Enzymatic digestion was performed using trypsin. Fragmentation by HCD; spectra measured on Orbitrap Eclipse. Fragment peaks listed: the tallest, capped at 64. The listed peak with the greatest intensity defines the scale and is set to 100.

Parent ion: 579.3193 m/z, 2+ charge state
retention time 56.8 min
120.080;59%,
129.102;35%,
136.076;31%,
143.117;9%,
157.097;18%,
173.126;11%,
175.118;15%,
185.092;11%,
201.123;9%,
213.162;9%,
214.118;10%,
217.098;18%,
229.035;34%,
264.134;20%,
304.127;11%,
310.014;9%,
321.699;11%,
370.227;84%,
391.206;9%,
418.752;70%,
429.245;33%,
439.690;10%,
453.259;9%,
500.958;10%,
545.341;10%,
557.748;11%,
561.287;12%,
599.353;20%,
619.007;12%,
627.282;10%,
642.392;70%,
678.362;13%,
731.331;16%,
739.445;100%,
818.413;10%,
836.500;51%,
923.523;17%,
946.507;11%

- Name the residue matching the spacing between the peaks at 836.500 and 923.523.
  A residue mass of 87.032, that of serine (S), matches the observed gap of 87.023.

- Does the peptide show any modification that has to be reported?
  No, none to report.

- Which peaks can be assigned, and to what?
  imm F (120.080) | internal SP-CO (157.097) | y1+ (175.118) | internal SP (185.092) | b2-H2O+ (217.098) | b3-H2O+ (304.127) | y6++ (321.699) | y7++ (370.227) | y8++ (418.752) | y9-H2O++ (453.259) | y5+ (545.341) | y6+ (642.392) | y7+ (739.445) | y8+ (836.500) | y9+ (923.523)

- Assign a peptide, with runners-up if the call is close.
  * FSSPPPLAVSR (prob. 0.99)

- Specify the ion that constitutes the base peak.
  What appears at m/z 739.445 is y7+, namely the last 7 residues (PPLAVSR), charge 1+.

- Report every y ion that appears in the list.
  y1, y5, y6, y7, y8 and y9.

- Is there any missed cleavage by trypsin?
  None were missed.